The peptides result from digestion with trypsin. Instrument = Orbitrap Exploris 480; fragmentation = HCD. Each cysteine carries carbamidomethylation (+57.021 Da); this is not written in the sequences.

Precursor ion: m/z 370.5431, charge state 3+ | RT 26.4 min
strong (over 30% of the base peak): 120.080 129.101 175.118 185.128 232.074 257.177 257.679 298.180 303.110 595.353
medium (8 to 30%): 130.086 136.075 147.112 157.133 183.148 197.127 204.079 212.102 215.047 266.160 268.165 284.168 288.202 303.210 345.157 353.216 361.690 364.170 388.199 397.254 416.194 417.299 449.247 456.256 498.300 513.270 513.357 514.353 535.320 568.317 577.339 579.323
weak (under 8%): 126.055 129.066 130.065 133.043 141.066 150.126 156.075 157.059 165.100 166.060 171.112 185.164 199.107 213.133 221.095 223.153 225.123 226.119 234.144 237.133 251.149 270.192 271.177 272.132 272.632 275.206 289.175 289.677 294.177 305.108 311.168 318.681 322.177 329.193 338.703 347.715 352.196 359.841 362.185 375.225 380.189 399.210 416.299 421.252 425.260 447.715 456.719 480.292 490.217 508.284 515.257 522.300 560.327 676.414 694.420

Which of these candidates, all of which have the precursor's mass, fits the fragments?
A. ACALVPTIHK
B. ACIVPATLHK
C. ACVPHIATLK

Answer: A
For the b and y ions, the match counts are 12 for A, 6 for B and 2 for C.

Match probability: 0.99
Fragment matches:
y1-H2O	129.101
y1-NH3	130.086
C(cam) immonium	133.043
y1	147.112
a2	204.079
b2	232.074
y2-H2O	266.160
y2	284.168
y5-H2O^2+	289.175
y5^2+	298.180
b3	303.110
internal CAL	345.157
y6^2+	347.715
internal TIH	352.196
a4	388.199
y3	397.254
b4	416.194
internal PTIH	449.247
y4-H2O	480.292
y4	498.300
b5	515.257
y5-H2O	577.339
y5	595.353
y6-H2O	676.414
y6	694.420